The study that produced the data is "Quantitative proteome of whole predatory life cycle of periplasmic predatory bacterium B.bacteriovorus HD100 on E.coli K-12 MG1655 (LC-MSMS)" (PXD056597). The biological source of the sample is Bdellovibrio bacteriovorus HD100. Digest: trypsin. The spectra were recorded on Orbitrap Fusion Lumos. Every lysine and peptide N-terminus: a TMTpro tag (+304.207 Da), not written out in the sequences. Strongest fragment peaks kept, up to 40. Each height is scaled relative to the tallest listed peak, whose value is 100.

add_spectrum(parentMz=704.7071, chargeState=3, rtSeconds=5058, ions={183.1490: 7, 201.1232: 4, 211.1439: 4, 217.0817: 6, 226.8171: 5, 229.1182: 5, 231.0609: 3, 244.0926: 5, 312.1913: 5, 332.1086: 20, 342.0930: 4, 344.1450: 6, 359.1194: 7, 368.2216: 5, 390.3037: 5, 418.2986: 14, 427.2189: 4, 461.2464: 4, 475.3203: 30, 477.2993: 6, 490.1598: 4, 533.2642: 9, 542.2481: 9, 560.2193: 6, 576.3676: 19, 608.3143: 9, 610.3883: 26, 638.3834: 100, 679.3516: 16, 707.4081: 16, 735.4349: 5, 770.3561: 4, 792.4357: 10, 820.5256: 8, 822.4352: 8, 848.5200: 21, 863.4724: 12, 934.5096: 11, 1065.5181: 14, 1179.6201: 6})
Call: ATVMDQDLAAIAFAQSR
Certainty: near certain, 98%
Formula: C85[13C]7H151N23[15N]2O29S
Precursor mass error: -0.5 ppm
Cleavages seen: 11 of 16
From protein: Ribosomal RNA small subunit methyltransferase H (rsmH, P62469)
Residues: 79-95
Residues the ladder does not order: A1-T2, Q6-D7, A14-R17
Peak assignments: y4+ at 461.2464, y5+ at 608.3143, y6+ at 679.3516, y7+ at 792.4357, y8+ at 863.4724, y9+ at 934.5096, b2+ at 477.2993, b3+ at 576.3676, b4+ at 707.4081, b5+ at 822.4352, b7+ at 1065.5181, int. DQD at 359.1194, int. MDQD at 490.1598